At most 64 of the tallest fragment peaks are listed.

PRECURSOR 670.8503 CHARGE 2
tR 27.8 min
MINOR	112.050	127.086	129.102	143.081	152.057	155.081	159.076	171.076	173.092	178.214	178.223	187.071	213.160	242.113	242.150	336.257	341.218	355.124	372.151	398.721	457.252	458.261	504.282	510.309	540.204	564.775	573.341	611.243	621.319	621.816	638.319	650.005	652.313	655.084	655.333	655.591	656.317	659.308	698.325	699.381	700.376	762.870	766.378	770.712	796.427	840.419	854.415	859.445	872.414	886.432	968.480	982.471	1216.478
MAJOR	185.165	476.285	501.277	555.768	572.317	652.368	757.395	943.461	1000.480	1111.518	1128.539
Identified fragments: {"int GE-CO": 159.076, "a2": 185.165, "int GE": 187.071, "b2": 213.160, "int LQ": 242.150, "b3": 341.218, "int QGGE": 372.151, "y4": 501.277, "y11-H2O 2+": 555.768, "y11 2+": 564.775, "y5": 572.317, "y12 2+": 621.319, "y12 2+ isotope": 621.816, "y6": 700.376, "y7": 757.395, "b9": 840.419, "y8": 886.432, "y9": 943.461, "y10-H2O": 982.471, "y10": 1000.480, "y11-NH3": 1111.518, "y11": 1128.539}
Rank 1: VLQGGEGQAPTRQ 99%
Theoretical neutral mass: 1339.6844 Da | Share of listed intensity explained: 62% | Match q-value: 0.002 | Protein match: Acetyl-CoA acetyltransferase, mitochondrial (ACAT1, P24752) | Location: 94-106 | Taxon: Homo sapiens | Observed mass: 1339.686 Da | Residues whose order the peaks leave open: P10-Q13

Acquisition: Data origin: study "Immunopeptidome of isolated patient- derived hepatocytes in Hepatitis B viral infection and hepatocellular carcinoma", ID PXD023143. The origin of the sample is Homo sapiens. The spectra come from peptides that were not subjected to protease digestion. Acquisition: HCD on Orbitrap Fusion Lumos.